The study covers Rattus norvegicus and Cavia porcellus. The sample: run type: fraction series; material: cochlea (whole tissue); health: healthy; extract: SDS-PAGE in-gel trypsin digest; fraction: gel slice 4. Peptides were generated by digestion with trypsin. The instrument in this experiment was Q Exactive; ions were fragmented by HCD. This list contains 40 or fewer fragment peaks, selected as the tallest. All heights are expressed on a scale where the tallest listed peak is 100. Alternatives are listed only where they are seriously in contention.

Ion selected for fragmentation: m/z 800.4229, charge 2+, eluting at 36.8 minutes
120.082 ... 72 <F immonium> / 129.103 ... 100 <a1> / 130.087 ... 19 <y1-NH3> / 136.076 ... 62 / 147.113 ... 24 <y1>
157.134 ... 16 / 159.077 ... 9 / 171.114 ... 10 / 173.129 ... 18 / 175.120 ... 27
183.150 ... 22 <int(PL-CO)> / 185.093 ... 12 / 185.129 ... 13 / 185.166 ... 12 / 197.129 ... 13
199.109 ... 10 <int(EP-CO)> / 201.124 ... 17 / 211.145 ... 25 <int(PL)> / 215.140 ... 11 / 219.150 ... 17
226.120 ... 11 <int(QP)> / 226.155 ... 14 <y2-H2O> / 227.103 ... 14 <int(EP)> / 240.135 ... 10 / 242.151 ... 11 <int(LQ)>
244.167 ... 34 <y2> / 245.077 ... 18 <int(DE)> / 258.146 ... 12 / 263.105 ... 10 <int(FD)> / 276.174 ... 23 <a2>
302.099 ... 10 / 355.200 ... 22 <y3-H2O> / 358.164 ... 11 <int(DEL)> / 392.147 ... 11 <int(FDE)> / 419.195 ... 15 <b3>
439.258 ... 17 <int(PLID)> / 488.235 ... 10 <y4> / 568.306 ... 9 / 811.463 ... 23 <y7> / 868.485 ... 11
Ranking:
#1 (cam)-VFDELQPLIDEPK, 0.40
#2 something else, 0.60